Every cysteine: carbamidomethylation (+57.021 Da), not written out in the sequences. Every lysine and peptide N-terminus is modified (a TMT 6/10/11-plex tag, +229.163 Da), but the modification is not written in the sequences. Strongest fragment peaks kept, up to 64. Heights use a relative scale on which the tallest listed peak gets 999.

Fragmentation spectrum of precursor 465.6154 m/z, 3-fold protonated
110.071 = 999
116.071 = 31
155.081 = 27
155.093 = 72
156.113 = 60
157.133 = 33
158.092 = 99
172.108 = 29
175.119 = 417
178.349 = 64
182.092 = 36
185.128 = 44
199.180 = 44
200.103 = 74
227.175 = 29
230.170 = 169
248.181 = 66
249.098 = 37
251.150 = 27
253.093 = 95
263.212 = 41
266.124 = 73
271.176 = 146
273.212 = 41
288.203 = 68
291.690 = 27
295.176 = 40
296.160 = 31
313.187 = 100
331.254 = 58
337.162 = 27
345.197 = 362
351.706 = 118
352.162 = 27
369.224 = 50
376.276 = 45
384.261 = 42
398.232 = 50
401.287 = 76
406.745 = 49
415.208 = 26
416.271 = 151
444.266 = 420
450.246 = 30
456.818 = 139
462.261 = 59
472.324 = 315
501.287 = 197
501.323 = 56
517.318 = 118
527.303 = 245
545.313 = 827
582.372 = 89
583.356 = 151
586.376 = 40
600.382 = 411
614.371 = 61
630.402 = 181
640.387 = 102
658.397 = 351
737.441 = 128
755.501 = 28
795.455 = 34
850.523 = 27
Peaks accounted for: y1 (175.119), y2 (288.203), y3 (401.287), y4 (472.324), y5 (600.382), y6 (737.441), y6^2 (369.224), y7 (850.523), b1 (345.197), b2 (444.266), b3 (545.313), b4 (658.397), b5 (795.455), b5^2 (398.232), b6^2 (462.261), y1-NH3 (158.092), y2-NH3 (271.176), y3-NH3 (384.261), y5-NH3 (583.356), b3-H2O (527.303), b4-H2O (640.387), a2 (416.271), a3 (517.318), a4 (630.402), AL-CO internal (157.133), QA-CO internal (172.108), AL internal (185.128), LL-CO internal (199.180), QA internal (200.103), LL internal (227.175), LH internal (251.150), HQ internal (266.124), QAL internal (313.187), HQA internal (337.162), LHQA internal (450.246), imm(H) (110.071), cleaved tag (230.170)
Best match: DVTLHQALLR
How sure: 99%
Mods: only the fixed ones; Calculated mass: 1393.8244 Da; Bond coverage: 9 of 9; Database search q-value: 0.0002; Residues whose order the peaks leave open: none

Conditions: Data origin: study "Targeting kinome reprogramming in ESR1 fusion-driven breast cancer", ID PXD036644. Organisms in this study: Homo sapiens and Mus musculus. Recorded for this sample: material: patient-derived xenograft tumor; clinical group: ER-positive breast cancer; fraction: 04. Peptides were generated by digestion with trypsin. The fragmentation method was HCD, and the measurements were made on LTQ Orbitrap.